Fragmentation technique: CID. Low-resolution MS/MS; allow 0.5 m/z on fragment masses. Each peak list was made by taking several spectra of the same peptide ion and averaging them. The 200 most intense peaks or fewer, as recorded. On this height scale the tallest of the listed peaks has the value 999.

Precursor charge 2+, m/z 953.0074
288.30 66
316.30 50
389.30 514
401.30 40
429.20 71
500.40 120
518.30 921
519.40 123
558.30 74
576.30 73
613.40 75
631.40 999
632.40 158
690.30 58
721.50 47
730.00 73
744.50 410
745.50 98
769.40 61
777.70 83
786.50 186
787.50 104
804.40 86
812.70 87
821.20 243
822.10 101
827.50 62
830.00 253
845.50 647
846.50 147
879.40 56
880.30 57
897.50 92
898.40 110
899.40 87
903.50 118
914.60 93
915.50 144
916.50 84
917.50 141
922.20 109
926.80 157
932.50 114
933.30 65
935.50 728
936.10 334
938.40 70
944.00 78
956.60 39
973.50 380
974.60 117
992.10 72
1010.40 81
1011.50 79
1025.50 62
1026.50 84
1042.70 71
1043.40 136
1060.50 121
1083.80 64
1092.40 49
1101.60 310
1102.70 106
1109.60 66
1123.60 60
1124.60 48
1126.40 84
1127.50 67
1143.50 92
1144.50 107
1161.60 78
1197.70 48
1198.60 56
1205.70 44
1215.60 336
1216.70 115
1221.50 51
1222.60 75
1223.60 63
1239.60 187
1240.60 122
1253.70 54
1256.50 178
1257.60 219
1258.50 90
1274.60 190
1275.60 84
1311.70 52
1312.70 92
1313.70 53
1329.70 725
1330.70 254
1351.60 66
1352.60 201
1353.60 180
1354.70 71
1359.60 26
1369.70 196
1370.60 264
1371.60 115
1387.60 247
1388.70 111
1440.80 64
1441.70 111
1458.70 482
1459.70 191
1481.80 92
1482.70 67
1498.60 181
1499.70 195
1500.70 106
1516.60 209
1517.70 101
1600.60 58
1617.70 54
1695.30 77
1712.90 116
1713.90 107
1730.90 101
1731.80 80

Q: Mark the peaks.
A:
288.30  y2
389.30  y3
429.20  b4-H2O
518.30  y4
519.40  y4 isotope
558.30  b5-H2O
576.30  b5
613.40  y5-H2O
631.40  y5
632.40  y5 isotope
690.30  b6
730.00  y12 2+
744.50  y6
745.50  y6 isotope
786.50  y13 2+ or b7-H2O
804.40  b7
827.50  y7-H2O
830.00  y14 2+
845.50  y7
846.50  y7 isotope
903.50  y15 2+
932.50  b8
944.00  precursor-H2O 2+
956.60  y8-NH3
973.50  y8
974.60  y8 isotope
1043.40  b9-NH3
1060.50  b9
1101.60  y9
1102.70  y9 isotope
1143.50  b10-H2O
1144.50  b10-NH3
1161.60  b10
1197.70  y10-H2O
1198.60  y10-NH3
1215.60  y10
1216.70  y10 isotope
1257.60  b11-NH3
1258.50  b11-NH3 isotope
1274.60  b11
1275.60  b11 isotope
1311.70  y11-H2O
1312.70  y11-NH3
1313.70  y11-NH3 isotope
1329.70  y11
1330.70  y11 isotope
1369.70  b12-H2O
1370.60  b12-NH3
1371.60  b12-NH3 isotope
1387.60  b12
1388.70  b12 isotope
1440.80  y12-H2O
1441.70  y12-NH3
1458.70  y12
1459.70  y12 isotope
1499.70  b13-NH3
1500.70  b13-NH3 isotope
1516.60  b13
1517.70  b13 isotope
1617.70  b14
1712.90  b15-H2O
1713.90  b15-H2O isotope
1730.90  b15
1731.80  b15 isotope

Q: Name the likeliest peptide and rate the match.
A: VFSIENNQQTLLETLR (very strong, 99%)

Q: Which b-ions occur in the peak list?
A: b5, b6, b7, b8, b9, b10, b11, b12, b13, b14 and b15.

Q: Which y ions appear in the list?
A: y2, y3, y4, y5, y6, y7, y8, y9, y10, y11, y12, y14 and y15.

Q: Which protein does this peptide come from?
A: Protein transport protein sec13 (sec13, O94319), residues 35 to 50.

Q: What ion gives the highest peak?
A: The ion at m/z 631.40 is y5, corresponding to the last 5 residues (LETLR), charge 1+.